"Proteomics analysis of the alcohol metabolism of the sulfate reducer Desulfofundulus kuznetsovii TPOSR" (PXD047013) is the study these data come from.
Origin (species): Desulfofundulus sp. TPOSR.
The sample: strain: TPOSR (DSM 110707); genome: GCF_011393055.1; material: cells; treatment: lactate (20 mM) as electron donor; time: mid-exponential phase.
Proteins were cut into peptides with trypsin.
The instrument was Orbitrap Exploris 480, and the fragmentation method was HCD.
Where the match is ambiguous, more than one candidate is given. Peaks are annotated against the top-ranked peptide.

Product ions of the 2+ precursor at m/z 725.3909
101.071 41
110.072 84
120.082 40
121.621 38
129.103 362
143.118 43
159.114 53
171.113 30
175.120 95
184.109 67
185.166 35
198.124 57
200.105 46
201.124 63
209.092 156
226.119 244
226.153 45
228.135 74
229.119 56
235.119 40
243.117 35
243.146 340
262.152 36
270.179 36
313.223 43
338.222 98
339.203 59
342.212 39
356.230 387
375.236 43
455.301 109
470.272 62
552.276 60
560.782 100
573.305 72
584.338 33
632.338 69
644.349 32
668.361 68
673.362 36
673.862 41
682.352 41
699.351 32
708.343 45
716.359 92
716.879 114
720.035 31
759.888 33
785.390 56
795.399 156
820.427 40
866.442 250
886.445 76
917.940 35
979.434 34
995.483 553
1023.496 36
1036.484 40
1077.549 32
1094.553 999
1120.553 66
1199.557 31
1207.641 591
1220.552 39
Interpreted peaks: 101.071 [imm(Q)], 175.120 [y(1)], 201.124 [internal IS], 226.119 [b(2)-NH3], 229.119 [internal VE], 243.146 [b(2)], 262.152 [y(2)], 338.222 [b(3)-H2O], 339.203 [b(3)-NH3], 356.230 [b(3)], 375.236 [y(3)], 455.301 [b(4)], 584.338 [b(5)], 632.338 [y(5)], 716.879 [parent-NH3++], 795.399 [y(6)], 866.442 [y(7)], 995.483 [y(8)], 1094.553 [y(9)], 1207.641 [y(10)]
Candidate: NKIVEAYQEISR
Estimated probability: 99%
Chemical formula: C63H104N18O21 | Precursor mass error: +3.4 ppm | Protein: Flagellar hook-basal body complex protein FliE (fliE, A0A1M6FXR0) | Observed mass: 1448.767 Da